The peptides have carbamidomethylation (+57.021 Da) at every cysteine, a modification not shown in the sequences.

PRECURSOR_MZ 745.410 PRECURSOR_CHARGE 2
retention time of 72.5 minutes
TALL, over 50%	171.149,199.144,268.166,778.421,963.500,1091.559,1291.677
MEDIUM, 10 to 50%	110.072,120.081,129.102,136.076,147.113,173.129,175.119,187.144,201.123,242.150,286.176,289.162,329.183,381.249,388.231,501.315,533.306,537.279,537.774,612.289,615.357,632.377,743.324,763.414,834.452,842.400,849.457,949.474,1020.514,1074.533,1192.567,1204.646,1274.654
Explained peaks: 963.500 is y8; 1091.559 is y9; 1291.677 is y11; 171.149 is a2; 778.421 is y6; 199.144 is b2; 268.166 is b3-H2O; 173.129 is internal SI-CO; 286.176 is b3; 849.457 is y7; 615.357 is y5; 289.162 is y2; 1074.533 is y9-NH3; 175.119 is y1; 201.123 is internal SI; 1204.646 is y10; 136.076 is imm(Y); 381.249 is b4-H2O; 388.231 is y3; 501.315 is y4; 329.183 is internal SIQ; 242.150 is internal IQ; 537.774 is y9-NH3++; 1274.654 is y11-NH3
Interpretation: VVSIQNAYNLVNR (secure, 99%)
PTMs: none | Molecular formula: C65H108N20O20 | Calculated monoisotopic mass: 1488.8049 Da | Matched intensity: 79% | Protein: Protein tas (EHO51_09725, A0A3G8M4Z4) | Observed mass: 1488.805 Da

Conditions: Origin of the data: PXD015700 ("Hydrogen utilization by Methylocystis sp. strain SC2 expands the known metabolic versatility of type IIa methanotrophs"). The sample material stems from Methylocystis hydrogenophila. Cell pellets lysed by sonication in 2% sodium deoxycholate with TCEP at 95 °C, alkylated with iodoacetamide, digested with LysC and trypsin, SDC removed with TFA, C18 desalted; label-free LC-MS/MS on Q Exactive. Sample details: strain: SC2; material: cells. Cleaved with trypsin. The spectra were recorded on Q Exactive.